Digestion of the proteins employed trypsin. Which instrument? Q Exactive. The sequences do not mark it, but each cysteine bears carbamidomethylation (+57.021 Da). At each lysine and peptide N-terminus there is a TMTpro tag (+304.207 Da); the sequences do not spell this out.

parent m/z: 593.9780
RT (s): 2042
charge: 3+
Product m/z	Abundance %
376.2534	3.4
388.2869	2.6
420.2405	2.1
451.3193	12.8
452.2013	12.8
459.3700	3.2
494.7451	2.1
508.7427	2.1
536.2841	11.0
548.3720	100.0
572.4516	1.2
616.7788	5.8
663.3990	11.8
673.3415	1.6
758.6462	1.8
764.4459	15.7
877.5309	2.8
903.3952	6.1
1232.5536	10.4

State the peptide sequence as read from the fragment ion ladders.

The precursor ion at m/z 593.9780 carries charge 3+, so its neutral mass is 1778.912 Da.

Reading the y ions from the C-terminus, with water plus a proton (19.018) as the start:
y1 451.3193: +432.3015 = K(+304.21)
y2 548.3720: +97.0527 = P
y3 663.3990: +115.0270 = D
y4 764.4459: +101.0469 = T
y5 877.5309: +113.0850 = L/I
Difference between MH+ and the last y ion: 902.39 = an unresolved gap

b ladder, starting at 1.007 for a proton, read from the N-terminus:
b1 376.2534: +375.2461 = A with the terminal +304.21
b2 536.2841: +160.0307 = C(+57.02)
b3 673.3415: +137.0574 = H
b5 903.3952: +230.0537 = a mass that would fit D + D
b ion 1232.5536: +329.1584 = an unresolved gap
Beyond the last b ion, up to the whole peptide (MH+, less water): 529.36 = perhaps K(+304.21) + P (order unknown)

That gives ACH<gap 230.0537>LTDPK; these steps do not settle the rest. Leu and Ile weigh the same, so both are written L.

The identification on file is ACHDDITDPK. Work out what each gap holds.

230.0537 = DD (calculated 230.054)
The peptide's calculated mass is 1778.912 Da.

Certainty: very strong, 99%
Annotated peaks: 376.2534 b1, 451.3193 y1, 452.2013 b5(2+), 508.7427 b6(2+), 536.2841 b2, 548.3720 y2, 616.7788 b8(2+), 663.3990 y3, 673.3415 b3, 764.4459 y4, 877.5309 y5, 903.3952 b5, 1232.5536 b8